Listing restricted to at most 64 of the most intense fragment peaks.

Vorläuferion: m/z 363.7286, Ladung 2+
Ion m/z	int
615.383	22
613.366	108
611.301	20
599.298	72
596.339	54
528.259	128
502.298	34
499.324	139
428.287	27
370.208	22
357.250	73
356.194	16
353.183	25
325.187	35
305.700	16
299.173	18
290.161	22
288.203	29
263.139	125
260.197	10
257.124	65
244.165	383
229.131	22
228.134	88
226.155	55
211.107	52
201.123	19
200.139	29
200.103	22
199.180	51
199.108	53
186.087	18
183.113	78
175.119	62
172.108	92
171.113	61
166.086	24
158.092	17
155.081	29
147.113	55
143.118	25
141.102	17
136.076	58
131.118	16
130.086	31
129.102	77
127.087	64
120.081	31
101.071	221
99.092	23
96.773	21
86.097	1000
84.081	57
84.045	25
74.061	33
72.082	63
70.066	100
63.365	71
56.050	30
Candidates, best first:
#1 LNAALPK	99%
Mods: none
Precursor error: -1.3 ppm
Intensity explained: 59%
Backbone bonds with an ion: 6 of 6
Observed mass: 725.443 Da
Order not shown by the fragments: none
Fragment assignments: 70.066: immonium P; 84.081: immonium K-NH3; 86.097: immonium L/I; 129.102: y1-H2O; 130.086: y1-NH3; 147.113: y1; 158.092: int. NA-CO; 186.087: int. NA; 200.139: a2; 211.107: b2-NH3; 226.155: y2-H2O; 228.134: b2; 244.165: y2; 257.124: int. NAA; 299.173: b3; 353.183: b4-NH3; 357.250: y3; 370.208: b4; 428.287: y4; 499.324: y5; 596.339: y6-NH3; 613.366: y6

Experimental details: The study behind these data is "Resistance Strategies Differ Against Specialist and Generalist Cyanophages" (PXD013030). Sample details: organism: Synechococcus; treatment: cyanophage infection. Protease used: trypsin. The instrument was Q Exactive, and the fragmentation method was HCD.